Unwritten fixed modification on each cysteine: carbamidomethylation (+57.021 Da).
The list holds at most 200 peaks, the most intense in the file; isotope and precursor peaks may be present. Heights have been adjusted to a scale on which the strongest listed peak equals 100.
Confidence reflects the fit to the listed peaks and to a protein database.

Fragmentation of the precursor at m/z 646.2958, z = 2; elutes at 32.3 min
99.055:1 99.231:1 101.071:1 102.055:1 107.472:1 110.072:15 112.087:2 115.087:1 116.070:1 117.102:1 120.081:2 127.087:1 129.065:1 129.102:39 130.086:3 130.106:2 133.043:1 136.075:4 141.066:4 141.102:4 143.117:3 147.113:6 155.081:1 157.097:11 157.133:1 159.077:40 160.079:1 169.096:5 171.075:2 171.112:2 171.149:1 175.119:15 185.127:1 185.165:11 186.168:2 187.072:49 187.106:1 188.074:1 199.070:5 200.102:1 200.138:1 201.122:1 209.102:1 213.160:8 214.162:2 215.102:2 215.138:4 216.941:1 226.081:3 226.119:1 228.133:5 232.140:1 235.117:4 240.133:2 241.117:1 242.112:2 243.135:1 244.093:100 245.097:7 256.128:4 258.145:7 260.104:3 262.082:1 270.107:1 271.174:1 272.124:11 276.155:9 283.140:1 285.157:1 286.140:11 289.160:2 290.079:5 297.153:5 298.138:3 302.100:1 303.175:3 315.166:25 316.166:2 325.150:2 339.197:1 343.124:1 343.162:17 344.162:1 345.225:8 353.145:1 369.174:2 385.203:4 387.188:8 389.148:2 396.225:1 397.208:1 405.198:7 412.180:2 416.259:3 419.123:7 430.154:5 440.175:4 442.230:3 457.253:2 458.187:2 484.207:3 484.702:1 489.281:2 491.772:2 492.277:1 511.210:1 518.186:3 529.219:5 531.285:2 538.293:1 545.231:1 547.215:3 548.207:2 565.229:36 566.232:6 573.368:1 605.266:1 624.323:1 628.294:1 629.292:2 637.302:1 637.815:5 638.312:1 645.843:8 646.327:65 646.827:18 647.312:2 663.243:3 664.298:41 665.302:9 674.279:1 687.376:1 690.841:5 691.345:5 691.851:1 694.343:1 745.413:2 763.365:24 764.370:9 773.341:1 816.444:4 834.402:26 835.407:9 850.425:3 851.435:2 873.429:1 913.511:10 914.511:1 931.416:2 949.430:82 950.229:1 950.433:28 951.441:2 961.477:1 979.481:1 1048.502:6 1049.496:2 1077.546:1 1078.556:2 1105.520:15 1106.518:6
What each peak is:
244.093  b3
949.430  y8
187.072  b2
664.298  y5
159.077  a2
129.102  y1-H2O
565.229  y4
950.433  y8+i
834.402  y7
315.166  a4
763.365  y6
343.162  b4
1105.520  y10
286.140  VDA internal
157.097  GV internal
272.124  GVD internal
276.155  y2
665.302  y5+i
764.370  y6+i
835.407  y7+i
387.188  y3-H2O
245.097  b3+i
258.145  y2-H2O
419.123  CEE internal
405.198  y3
1106.518  y10+i
566.232  y4+i
1048.502  y9
147.113  y1
290.079  CE internal
228.133  AGV internal
440.175  b5-H2O
547.215  y4-H2O
143.117  AV-CO internal
226.081  b3-H2O
130.086  y1-NH3
951.441  y8+2i
171.112  AV internal
215.102  VD internal
548.207  y4-NH3
931.416  y8-H2O
458.187  b5
325.150  b4-H2O
389.148  VCE internal
130.106  y1-H2O+i
316.166  a4+i
344.162  b4+i
102.055  immonium E
133.043  immonium C(cam)
101.071  AG-CO internal
187.106  VD-CO internal
628.294  b7
511.210  b6-H2O
188.074  b2+i
129.065  AG internal
160.079  a2+i
Leading candidate: DAGVDAVVCEEK (99%)
Modifications: only the fixed ones
Elemental formula: C52H86N14O22S
Calculated mass: 1290.5762 Da
Backbone bonds with an ion: 10 of 11
Source protein: Serine/threonine protein phosphatase (FRAAL0280, Q0RTY8)
Position in protein: 565-576

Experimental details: The sample was taken from Frankia alni ACN14a. Sample conditions: strain: ACN14a. Proteins were digested with trypsin. The data come from Q Exactive.